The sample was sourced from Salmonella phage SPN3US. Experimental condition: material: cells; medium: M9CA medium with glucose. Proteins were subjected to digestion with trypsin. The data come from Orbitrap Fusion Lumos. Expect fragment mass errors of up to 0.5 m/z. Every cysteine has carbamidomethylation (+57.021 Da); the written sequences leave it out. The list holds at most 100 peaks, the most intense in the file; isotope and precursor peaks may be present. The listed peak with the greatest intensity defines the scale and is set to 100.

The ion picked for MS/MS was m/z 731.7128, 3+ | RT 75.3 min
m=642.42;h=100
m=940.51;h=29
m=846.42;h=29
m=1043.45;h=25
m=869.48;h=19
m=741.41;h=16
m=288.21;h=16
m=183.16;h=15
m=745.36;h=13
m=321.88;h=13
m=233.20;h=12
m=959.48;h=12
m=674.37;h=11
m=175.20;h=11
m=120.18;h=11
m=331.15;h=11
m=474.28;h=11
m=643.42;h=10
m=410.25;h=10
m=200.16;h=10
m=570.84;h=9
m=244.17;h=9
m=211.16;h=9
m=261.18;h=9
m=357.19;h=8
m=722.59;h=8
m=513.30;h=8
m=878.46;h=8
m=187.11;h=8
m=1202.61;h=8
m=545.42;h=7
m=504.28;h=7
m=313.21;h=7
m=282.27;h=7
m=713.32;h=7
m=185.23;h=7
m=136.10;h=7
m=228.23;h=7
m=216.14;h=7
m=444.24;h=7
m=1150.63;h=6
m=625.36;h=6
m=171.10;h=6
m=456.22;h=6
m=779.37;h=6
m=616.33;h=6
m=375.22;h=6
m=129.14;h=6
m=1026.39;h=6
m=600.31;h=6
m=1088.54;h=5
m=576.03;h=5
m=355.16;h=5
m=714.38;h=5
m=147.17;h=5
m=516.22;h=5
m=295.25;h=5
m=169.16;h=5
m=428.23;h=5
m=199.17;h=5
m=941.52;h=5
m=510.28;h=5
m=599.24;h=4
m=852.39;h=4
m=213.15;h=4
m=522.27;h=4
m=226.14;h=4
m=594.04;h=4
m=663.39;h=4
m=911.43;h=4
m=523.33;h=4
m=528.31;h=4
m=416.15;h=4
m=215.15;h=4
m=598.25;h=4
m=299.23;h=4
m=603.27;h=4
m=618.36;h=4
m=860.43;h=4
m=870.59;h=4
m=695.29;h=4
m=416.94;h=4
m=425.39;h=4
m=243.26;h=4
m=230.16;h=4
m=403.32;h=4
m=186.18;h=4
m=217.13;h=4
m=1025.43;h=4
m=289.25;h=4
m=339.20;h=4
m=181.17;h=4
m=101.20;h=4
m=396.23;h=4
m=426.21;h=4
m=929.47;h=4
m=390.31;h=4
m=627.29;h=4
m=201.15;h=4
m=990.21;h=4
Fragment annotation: y1 +R = 175.20 | y2 +I = 288.21 | y4 +GE = 474.28 | y6 +PA = 642.42 | y6++ = 321.88 | y7 +V = 741.41 | y8 +Q = 869.48 | y9 +A = 940.51 | y11 +PL = 1150.63 | y11++ = 576.03 | b2 +TN = 216.14 | b3 +N(deam) = 331.15 | b4 +L = 444.24 | b6 +TA = 616.33 | b9 +DPT = 929.47 | b10 +N = 1043.45 | b10++ = 522.27 | b11++ +P = 570.84 | b12++ +L = 627.29 | b17++ = 860.43 | y4-H2O = 456.22 | y6-NH3 = 625.36 | y13-H2O++ = 674.37 | b6-H2O = 598.25 | b6-NH3 = 599.24 | b7-H2O = 713.32 | b9-H2O = 911.43 | b10-H2O = 1025.43 | y6 13C = 643.42 | y8 13C = 870.59 | y9 13C = 941.52
Best match: TNN(deam)LTADPTNPLAQVPAGEIR, low or TN(deam)NLTADPTNPLAQVPAGEIR, low
Positional isomers that this scan does not fully resolve.
Observed mass: 2192.117 Da